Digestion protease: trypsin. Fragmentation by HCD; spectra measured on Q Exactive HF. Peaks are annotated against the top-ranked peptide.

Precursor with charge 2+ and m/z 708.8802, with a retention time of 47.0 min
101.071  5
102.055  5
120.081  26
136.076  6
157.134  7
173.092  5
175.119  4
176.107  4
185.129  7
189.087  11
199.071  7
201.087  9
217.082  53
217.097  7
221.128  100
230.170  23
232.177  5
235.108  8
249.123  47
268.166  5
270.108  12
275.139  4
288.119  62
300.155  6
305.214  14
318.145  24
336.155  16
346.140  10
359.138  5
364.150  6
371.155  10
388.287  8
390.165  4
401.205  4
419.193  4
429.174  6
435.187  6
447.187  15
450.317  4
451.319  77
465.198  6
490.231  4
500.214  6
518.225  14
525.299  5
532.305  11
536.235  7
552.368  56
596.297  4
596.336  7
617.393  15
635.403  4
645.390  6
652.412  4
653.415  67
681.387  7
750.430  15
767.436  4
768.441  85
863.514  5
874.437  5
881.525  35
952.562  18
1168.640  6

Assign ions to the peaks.
mz,ion
451.319,y1
552.368,y2
653.415,y3
768.441,y4
881.525,y5
952.562,y6
1168.640,y8
249.123,b2
336.155,b3
465.198,b4
536.235,b5
635.403,y3-H2O
750.430,y4-H2O
863.514,y5-H2O
532.305,y7-H2O 2+
318.145,b3-H2O
447.187,b4-H2O
518.225,b5-H2O
221.128,a2
157.134,internal AL-CO
173.092,internal EA-CO
185.129,internal AL
189.087,internal SE-CO
199.071,internal SE-H2O
201.087,internal EA
217.082,internal SE
217.097,internal FS-H2O
235.108,internal FS
270.108,internal SEA-H2O
288.119,internal SEA
300.155,internal ALD
346.140,internal FSE-H2O
364.150,internal FSE
401.205,internal SEAL
435.187,internal FSEA
102.055,Imm-E
120.081,Imm-F
305.214,intact tag

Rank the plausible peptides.
TFSEALDTTK[TMTpro]
P(correct): 0.99

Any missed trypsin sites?
Zero.

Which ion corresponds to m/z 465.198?
m/z 465.198 represents b4, namely the first 4 residues (TFSE), charge 1+.